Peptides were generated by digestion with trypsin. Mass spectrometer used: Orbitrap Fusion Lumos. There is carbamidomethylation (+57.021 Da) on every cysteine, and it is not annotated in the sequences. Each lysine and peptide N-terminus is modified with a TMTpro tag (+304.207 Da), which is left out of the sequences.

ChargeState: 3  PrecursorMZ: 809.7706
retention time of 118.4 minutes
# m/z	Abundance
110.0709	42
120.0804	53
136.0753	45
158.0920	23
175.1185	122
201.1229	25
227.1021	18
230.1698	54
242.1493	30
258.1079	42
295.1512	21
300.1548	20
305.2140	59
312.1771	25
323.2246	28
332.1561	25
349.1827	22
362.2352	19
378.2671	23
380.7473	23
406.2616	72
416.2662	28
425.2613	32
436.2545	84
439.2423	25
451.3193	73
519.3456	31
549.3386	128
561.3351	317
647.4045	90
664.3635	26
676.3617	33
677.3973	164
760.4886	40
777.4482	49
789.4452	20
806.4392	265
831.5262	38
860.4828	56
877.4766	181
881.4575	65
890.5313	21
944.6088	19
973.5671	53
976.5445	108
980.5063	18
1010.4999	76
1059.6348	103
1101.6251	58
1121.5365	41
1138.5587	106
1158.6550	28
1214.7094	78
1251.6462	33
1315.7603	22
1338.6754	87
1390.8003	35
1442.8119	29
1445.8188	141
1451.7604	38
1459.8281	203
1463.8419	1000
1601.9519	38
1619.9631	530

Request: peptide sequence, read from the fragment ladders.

Precursor record: m/z 809.7706 | charge 3+ | neutral mass 2426.290 Da.

y ions in order from the C-terminus, measured from water plus a proton (19.018):
y1 175.1185: +156.1007 = R
y2 312.1771: +137.0586 = H
y3 425.2613: +113.0842 = L/I
y? 881.4575: +456.1962 = an unread stretch
y? 1010.4999: +129.0424 = E
y? 1138.5587: +128.0588 = Q
y? 1251.6462: +113.0875 = L/I
y? 1338.6754: +87.0292 = S
y? 1451.7604: +113.0850 = L/I
Gap from the last y ion to MH+: 975.54 = an unread stretch

Reading the b ions from the N-terminus, with a proton (1.007) as the start:
b1 436.2545: +435.2472 = M with the terminal +304.21
b2 549.3386: +113.0841 = L/I
b3 677.3973: +128.0587 = Q
b4 806.4392: +129.0419 = E
b5 877.4766: +71.0374 = A
b6 976.5445: +99.0679 = V

Reading, N- to C-terminus: MLQEAVLSLQE{456.1962}LHR (unresolved stretches are given as masses). Read L as L or I.

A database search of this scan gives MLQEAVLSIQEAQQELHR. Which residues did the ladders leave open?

Gap 456.1962 -> AQQE (456.197)
Calculated mass 2426.291 Da; observed 2426.290 Da.

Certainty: very strong, 99%
What each peak is:
ion	m/z
H immonium	110.0709
y(1)-NH3	158.0920
y(1)	175.1185
y(2)-NH3	295.1512
internal EAV	300.1548
tag ion	305.2140
y(2)	312.1771
y(3)	425.2613
b(1)	436.2545
b(2)	549.3386
b(3)	677.3973
b(4)	806.4392
b(5)	877.4766
y(7)	881.4575
b(6)	976.5445
y(8)	1010.4999
y(9)-NH3	1121.5365
y(9)	1138.5587
b(8)-H2O	1158.6550
y(10)	1251.6462
y(11)	1338.6754
y(12)	1451.7604
Probable co-eluting peptide: TLQLALDLVSSR/2 at m/z 810.49, with y(3) 349.1827, b(2) 519.3456, y(5) 561.3351, b(3) 647.4045, y(6) 676.3617, b(4) 760.4886, y(7) 789.4452, b(5) 831.5262, y(8) 860.4828, b(6) 944.6088, y(9) 973.5671, b(7) 1059.6348, y(10) 1101.6251, y(11) 1214.7094